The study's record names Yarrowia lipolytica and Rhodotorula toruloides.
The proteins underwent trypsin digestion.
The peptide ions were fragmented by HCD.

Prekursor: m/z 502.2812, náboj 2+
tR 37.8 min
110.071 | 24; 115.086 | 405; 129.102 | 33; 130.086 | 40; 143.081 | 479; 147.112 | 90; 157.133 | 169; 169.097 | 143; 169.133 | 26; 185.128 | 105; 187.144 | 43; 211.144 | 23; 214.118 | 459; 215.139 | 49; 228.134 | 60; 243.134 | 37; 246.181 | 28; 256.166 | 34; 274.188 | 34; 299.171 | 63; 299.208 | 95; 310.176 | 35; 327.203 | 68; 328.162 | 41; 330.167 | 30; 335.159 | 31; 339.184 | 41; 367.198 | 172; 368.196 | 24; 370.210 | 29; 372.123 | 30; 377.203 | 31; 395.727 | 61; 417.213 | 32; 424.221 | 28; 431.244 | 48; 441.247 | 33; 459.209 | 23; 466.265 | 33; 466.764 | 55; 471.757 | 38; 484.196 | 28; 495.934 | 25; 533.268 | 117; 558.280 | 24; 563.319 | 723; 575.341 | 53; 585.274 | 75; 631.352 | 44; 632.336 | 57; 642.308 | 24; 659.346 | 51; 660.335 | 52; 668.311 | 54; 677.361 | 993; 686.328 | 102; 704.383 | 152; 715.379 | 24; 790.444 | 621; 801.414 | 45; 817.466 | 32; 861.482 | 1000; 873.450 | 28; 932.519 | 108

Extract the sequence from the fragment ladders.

Given a precursor m/z of 502.2812 and a charge of 2+, the neutral mass equals 1002.548 Da.

y series | from C-terminus | start H2O + H+ (19.018):
y1 147.112: +128.094 = K
y2 310.176: +163.064 = Y
y3 367.198: +57.022 = G
y4 466.265: +99.067 = V
y5 563.319: +97.054 = P
y6 677.361: +114.042 = N
y7 790.444: +113.083 = L/I
y8 861.482: +71.038 = A
y9 932.519: +71.037 = A
From: last y ion; to: whole peptide (MH+); difference: 71.04 = A

Series: b; read from: N-terminus; start: a proton (1.007):
b2 143.081: +142.074 = perhaps A + A
b3 214.118: +71.037 = A
b4 327.203: +113.085 = L/I
b5 441.247: +114.044 = N

For the matched peptide, AAALNPVGYK, the calculated mass is 1002.550 Da. The ladders do not distinguish L from I.

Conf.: 99%
Assigned peaks: 147.112 is y1 +K; 310.176 is y2 +Y; 367.198 is y3 +G; 466.265 is y4 +V; 563.319 is y5 +P; 677.361 is y6 +N; 339.184 is y6^2+; 790.444 is y7 +L; 395.727 is y7^2+; 861.482 is y8 +A; 431.244 is y8^2+; 932.519 is y9 +A; 466.764 is y9^2+; 143.081 is b2 +AA; 214.118 is b3 +A; 327.203 is b4 +L; 441.247 is b5 +N; 129.102 is y1-18; 130.086 is y1-17; 660.335 is y6-17; 424.221 is b5-17; 115.086 is a2; 299.208 is a4; 157.133 is internal-AL-28; 185.128 is internal-AL; 228.134 is internal-LN; 256.166 is internal-AAL; 299.171 is internal-ALN; 370.210 is internal-AALN; 417.213 is internal-PVGY
Further peaks fit a co-eluting peptide: QRNGETIETDLVK (3+, m/z 501.60): 246.181 is y2; 575.341 is y5; 585.274 is b5; 704.383 is y6; 817.466 is y7